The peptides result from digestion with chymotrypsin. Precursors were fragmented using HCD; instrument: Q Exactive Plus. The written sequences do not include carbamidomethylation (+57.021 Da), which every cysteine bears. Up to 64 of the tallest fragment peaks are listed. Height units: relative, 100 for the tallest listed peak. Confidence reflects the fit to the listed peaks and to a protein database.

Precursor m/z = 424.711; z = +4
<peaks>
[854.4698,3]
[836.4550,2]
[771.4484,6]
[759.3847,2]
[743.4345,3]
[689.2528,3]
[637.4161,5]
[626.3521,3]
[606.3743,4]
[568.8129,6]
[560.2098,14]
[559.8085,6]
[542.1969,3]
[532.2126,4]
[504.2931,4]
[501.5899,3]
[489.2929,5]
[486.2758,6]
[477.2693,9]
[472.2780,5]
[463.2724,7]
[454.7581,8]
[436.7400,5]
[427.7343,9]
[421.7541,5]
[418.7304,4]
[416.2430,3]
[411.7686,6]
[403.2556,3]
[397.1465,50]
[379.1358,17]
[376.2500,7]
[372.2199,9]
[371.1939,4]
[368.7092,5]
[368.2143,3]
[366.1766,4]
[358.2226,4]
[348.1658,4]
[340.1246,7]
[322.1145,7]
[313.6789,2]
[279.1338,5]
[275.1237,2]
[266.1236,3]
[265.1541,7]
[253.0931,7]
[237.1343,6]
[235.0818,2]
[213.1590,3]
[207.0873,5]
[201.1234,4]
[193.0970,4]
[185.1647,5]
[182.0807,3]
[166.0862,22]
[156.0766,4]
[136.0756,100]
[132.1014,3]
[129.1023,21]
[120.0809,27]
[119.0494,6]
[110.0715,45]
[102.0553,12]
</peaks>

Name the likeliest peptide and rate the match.
* HDSGYEVHHQKLVF, 99%

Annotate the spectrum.
mz,ion
102.0553,immonium E
110.0715,immonium H
120.0809,immonium F
136.0756,immonium Y
166.0862,y1
185.1647,int(LV-CO)
213.1590,int(LV)
235.0818,b2-H2O
237.1343,int(VH)
253.0931,b2
265.1541,y2
266.1236,int(HQ)
275.1237,int(HH)
322.1145,b3-H2O
340.1246,b3
348.1658,int(EVH-H2O)
366.1766,int(EVH)
379.1358,b4-H2O
397.1465,b4
454.7581,y7++
504.2931,y8++
532.2126,a5
542.1969,b5-H2O
559.8085,y9-H2O++
560.2098,b5
568.8129,y9++
689.2528,b6
771.4484,y6

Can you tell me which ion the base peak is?
m/z 136.0756 = immonium Y; the immonium ion of tyrosine.